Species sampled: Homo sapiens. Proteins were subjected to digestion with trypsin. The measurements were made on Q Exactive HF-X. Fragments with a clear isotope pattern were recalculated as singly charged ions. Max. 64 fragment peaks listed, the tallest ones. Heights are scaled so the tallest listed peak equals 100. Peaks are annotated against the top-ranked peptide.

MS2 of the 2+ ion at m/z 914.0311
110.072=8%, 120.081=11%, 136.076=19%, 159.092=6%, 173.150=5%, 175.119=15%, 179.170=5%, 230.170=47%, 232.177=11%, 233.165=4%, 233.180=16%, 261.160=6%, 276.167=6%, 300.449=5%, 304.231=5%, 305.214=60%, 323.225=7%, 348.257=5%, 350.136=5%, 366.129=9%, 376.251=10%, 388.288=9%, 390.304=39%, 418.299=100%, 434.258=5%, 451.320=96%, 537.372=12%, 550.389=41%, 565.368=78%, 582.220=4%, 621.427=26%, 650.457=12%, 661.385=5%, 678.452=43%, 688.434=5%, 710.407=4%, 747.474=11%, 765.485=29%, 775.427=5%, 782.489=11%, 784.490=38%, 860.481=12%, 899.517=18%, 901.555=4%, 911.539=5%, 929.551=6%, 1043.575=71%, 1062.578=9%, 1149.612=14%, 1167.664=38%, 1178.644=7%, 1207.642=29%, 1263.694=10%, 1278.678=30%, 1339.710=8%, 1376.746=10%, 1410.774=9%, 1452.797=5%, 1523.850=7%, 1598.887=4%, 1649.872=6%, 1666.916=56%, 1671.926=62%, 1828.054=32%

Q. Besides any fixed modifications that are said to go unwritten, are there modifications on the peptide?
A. Yes, this peptide carries a TMTpro tag on the N-terminus and a TMTpro tag on K10.

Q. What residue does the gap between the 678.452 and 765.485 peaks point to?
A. A gap of 87.033 fits serine (S), residue mass 87.032.

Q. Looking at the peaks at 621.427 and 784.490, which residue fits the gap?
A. gap=163.063; residue=tyrosine (Y); residue mass=163.063

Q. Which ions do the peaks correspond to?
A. y1 +K[TMTpro] 451.320; y2 +V 550.389; y3 +A 621.427; y4 +Y 784.490; y5 +D 899.517; y6 +Y 1062.578; y7 +S 1149.612; b1 +[TMTpro]-L 418.299; b2 +F 565.368; b3 +L 678.452; b4 +S 765.485; b6 +YD 1043.575; b9 +YAV 1376.746; b4-18 747.474; a1 390.304; a2 537.372; a3 650.457; int FL-28 233.165; int FL 261.160; int DYA 350.136; int SYD 366.129; immonium F 120.081; immonium Y 136.076; whole tag 305.214

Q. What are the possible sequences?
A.
- [TMTpro]-LFLSYDYAVK[TMTpro] | confident, 99%

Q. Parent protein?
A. Prenylcysteine oxidase 1 (PCYOX1, Q9UHG3), residues 421 to 430.

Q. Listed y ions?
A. y1, y2, y3, y4, y5, y6 and y7.